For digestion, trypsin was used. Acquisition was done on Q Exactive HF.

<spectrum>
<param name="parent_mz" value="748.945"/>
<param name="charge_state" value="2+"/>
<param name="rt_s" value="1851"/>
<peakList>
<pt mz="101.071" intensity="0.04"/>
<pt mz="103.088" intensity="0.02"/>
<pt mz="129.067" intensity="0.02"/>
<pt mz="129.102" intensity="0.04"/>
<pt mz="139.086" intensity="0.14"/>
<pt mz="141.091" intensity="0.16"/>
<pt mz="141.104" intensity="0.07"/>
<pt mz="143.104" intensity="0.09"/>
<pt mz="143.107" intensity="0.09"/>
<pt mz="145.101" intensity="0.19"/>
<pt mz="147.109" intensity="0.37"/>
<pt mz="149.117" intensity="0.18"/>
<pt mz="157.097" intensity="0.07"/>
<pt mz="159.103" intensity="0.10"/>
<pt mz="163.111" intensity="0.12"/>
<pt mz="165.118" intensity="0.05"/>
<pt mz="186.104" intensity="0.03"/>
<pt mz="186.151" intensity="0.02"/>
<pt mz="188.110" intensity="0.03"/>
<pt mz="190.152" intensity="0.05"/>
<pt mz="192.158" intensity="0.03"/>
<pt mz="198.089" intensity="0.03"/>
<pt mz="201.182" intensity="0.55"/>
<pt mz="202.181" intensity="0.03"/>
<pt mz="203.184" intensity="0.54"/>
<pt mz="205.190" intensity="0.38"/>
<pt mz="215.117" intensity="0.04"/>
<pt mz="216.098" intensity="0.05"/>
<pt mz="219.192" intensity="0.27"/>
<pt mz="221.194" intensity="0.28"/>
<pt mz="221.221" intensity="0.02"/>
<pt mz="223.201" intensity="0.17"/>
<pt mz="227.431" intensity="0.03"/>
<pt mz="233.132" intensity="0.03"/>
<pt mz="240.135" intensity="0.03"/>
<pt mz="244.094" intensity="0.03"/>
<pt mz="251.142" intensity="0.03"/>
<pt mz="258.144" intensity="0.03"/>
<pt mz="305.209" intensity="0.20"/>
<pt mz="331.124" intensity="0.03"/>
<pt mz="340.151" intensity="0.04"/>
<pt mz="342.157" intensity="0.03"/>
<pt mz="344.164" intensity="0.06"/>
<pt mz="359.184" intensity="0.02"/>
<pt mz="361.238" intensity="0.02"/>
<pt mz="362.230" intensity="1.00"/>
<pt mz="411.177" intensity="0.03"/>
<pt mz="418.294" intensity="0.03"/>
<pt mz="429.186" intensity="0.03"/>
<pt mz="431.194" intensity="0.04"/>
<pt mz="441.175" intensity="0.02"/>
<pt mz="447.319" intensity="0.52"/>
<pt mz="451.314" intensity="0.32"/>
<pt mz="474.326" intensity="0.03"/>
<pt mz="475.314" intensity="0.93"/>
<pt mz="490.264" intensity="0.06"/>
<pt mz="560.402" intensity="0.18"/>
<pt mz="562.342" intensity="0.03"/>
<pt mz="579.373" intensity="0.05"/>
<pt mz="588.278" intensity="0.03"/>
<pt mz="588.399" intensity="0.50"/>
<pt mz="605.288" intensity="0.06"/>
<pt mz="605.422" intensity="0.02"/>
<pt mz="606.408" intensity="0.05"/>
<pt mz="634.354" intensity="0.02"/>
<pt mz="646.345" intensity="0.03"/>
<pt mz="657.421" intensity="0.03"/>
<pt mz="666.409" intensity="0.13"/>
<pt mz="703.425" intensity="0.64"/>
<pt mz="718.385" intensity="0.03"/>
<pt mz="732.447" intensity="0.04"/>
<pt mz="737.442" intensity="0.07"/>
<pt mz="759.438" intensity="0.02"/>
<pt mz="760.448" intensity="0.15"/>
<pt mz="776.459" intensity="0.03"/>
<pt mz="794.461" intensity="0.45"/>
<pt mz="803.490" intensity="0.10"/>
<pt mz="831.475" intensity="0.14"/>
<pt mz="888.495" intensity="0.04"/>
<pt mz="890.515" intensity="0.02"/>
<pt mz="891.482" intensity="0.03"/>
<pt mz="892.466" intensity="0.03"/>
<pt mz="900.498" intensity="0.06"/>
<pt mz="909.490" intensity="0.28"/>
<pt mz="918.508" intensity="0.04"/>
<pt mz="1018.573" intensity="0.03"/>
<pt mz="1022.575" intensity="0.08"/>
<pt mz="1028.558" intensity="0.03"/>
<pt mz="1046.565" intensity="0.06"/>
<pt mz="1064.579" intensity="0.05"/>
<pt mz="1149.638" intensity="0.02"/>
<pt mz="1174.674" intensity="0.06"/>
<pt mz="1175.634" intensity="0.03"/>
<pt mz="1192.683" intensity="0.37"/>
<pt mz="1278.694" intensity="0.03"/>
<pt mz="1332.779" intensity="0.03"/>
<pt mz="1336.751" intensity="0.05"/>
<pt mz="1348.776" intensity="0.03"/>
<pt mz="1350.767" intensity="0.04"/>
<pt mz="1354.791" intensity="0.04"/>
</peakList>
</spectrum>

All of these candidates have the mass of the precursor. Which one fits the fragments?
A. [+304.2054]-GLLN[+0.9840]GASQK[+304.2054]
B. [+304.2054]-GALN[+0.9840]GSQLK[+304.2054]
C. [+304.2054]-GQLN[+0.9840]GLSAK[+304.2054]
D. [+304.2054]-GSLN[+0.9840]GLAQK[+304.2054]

Option: A; peptide: [+304.2054]-GLLN[+0.9840]GASQK[+304.2054]. Series b and y, matched ions: 15 for A, 3 for B, 4 for C and 6 for D.

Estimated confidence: 0.99
Fragment ions: 101.071 immonium Q, 129.067 internal GA, 216.098 internal SQ, 244.094 internal N[+0.9840]GA, 305.209 intact tag, 331.124 internal N[+0.9840]GAS, 362.230 b1+, 447.319 a2+, 451.314 y1+, 475.314 b2+, 560.402 a3+, 562.342 y2-NH3+, 579.373 y2+, 588.399 b3+, 666.409 y3+, 703.425 b4+, 732.447 a5+, 737.442 y4+, 760.448 b5+, 776.459 y5-H2O+, 794.461 y5+, 803.490 a6+, 831.475 b6+, 890.515 a7+, 891.482 y6-H2O+, 892.466 y6-NH3+, 900.498 b7-H2O+, 909.490 y6+, 918.508 b7+, 1018.573 a8+, 1022.575 y7+, 1028.558 b8-H2O+, 1046.565 b8+